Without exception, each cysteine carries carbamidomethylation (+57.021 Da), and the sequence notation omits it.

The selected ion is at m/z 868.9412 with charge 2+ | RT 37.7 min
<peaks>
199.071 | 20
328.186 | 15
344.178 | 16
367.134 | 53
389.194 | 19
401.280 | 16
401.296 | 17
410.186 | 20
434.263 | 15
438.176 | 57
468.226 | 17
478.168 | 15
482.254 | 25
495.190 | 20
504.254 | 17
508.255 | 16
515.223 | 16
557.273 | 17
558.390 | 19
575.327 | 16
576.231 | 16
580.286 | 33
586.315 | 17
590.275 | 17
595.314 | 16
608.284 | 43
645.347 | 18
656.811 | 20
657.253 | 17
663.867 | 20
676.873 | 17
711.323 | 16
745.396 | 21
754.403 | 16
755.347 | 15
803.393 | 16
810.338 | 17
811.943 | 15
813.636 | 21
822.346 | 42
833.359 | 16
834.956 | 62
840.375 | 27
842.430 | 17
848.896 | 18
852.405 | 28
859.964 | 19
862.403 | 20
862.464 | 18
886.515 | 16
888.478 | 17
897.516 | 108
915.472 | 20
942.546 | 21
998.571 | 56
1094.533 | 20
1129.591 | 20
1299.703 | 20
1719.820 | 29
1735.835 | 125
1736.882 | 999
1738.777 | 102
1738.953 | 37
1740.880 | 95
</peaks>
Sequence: DNHAGLMTPAQIAELR
Conf.: 90%
Next best: none in contention
PTMs: none
Formula: C73H121N23O24S
Matched intensity: 57%
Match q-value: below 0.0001
Measured neutral mass: 1735.868 Da
Order taken from the database: D1-N2, P9-R16
Peak labels: 367.13 [b3], 438.18 [b4], 478.17 [b5-NH3], 495.19 [b5], 580.29 [a6], 590.28 [b6-H2O], 608.28 [b6], 676.87 [y13-H2O^2], 745.40 [y14-H2O^2], 754.40 [y14^2], 822.35 [b8-H2O], 840.38 [b8], 897.52 [y8], 998.57 [y9], 1129.59 [y10], 1299.70 [y12], 1736.88 [p]

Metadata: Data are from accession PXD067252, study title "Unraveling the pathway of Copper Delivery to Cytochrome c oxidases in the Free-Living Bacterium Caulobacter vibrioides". Sample: Caulobacter vibrioides NA1000. Recorded for this sample: strain: NA1000; material: whole cells. Protein digestion was performed with trypsin. Acquisition was done on timsTOF Pro.